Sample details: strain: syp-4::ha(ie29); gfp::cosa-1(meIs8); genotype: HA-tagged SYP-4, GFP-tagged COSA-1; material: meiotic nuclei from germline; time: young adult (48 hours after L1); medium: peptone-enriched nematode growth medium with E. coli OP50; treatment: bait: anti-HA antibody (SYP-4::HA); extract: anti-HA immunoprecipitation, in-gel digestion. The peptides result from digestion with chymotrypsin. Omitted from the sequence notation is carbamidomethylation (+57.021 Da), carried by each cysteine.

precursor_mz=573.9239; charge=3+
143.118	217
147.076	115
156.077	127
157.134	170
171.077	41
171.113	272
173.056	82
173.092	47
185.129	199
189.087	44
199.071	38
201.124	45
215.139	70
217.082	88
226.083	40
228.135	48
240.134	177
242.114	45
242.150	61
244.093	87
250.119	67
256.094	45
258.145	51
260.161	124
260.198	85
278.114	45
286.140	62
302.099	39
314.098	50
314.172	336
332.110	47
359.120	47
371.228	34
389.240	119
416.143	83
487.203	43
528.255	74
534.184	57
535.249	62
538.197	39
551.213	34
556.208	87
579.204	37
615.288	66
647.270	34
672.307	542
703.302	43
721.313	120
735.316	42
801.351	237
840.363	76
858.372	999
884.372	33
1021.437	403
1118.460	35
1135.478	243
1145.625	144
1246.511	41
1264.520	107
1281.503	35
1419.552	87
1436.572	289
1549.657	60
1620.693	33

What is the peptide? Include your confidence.
VAIGDENYGEGSSREH
Probability correct: 99%

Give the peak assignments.
156.077 y1, 528.255 y4, 615.288 y5, 672.307 y6, 801.351 y7, 858.372 y8, 1021.437 y9, 1135.478 y10, 1264.520 y11, 1436.572 y13, 1549.657 y14, 1620.693 y15, 171.113 b2, 840.363 y8-H2O, 1118.460 y10-NH3, 1246.511 y11-H2O, 1419.552 y13-NH3, 143.118 a2, 157.134 int. AI-CO, 173.056 int. GD, 185.129 int. AI, 226.083 int. EN-H2O, 242.150 int. AIG, 244.093 int. EN, 250.119 int. NY-CO, 278.114 int. NY, 286.140 int. IGD, 302.099 int. GDE, 359.120 int. DEN, 416.143 int. GDEN

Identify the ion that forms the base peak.
The peak at m/z 858.372 is assigned to y8, which represents the last 8 residues (GEGSSREH), charge 1+.

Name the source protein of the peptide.
Probable aconitate hydratase, mitochondrial (aco-2, P34455), residues 652 to 667.

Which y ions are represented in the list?
y1, y4, y5, y6, y7, y8, y9, y10, y11, y13, y14 and y15.